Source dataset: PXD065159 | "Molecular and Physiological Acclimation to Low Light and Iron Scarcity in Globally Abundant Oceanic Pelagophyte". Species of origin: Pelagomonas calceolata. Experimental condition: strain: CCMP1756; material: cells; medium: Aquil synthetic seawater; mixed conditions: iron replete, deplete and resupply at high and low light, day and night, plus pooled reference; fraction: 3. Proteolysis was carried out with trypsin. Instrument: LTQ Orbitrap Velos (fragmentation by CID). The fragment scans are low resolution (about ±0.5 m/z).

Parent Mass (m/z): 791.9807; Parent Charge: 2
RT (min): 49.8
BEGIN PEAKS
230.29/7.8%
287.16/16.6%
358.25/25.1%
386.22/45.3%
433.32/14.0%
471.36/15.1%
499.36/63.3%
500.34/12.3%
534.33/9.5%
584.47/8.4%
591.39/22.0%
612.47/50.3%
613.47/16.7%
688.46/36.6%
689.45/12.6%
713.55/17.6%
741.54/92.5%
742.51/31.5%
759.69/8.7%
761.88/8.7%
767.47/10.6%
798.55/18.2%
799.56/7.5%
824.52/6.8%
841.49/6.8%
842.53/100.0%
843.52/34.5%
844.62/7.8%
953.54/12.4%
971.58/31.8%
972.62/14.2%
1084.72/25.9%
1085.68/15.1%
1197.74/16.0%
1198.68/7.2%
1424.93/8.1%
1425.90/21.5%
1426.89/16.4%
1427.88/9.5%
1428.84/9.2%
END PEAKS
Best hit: [+229.1629]-GVLLEGPPGTGK[+229.1629] 0.65; else [+229.1629]-GVILEGPPGTGK[+229.1629] 0.35
Mass alone cannot separate the I and L versions.
Observed mass: 1581.947 Da
Peak annotations (first sequence):
BEGIN PEAKS
230.29/7.8% <?>
287.16/16.6% <b1>
358.25/25.1% <a2 or y1-H2O>
386.22/45.3% <b2>
433.32/14.0% <y2>
471.36/15.1% <a3>
499.36/63.3% <b3>
500.34/12.3% <b3 isotope>
534.33/9.5% <y3>
584.47/8.4% <a4>
591.39/22.0% <y4>
612.47/50.3% <b4>
613.47/16.7% <b4 isotope>
688.46/36.6% <y5>
689.45/12.6% <y5 isotope>
713.55/17.6% <a5>
741.54/92.5% <b5>
742.51/31.5% <b5 isotope>
759.69/8.7% <?>
761.88/8.7% <?>
767.47/10.6% <y6-H2O>
798.55/18.2% <b6>
799.56/7.5% <b6 isotope>
824.52/6.8% <y7-H2O>
841.49/6.8% <?>
842.53/100.0% <y7>
843.52/34.5% <y7 isotope>
844.62/7.8% <?>
953.54/12.4% <y8-H2O>
971.58/31.8% <y8>
972.62/14.2% <y8 isotope>
1084.72/25.9% <y9>
1085.68/15.1% <y9 isotope>
1197.74/16.0% <y10>
1198.68/7.2% <y10 isotope>
1424.93/8.1% <?>
1425.90/21.5% <?>
1426.89/16.4% <?>
1427.88/9.5% <?>
1428.84/9.2% <?>
END PEAKS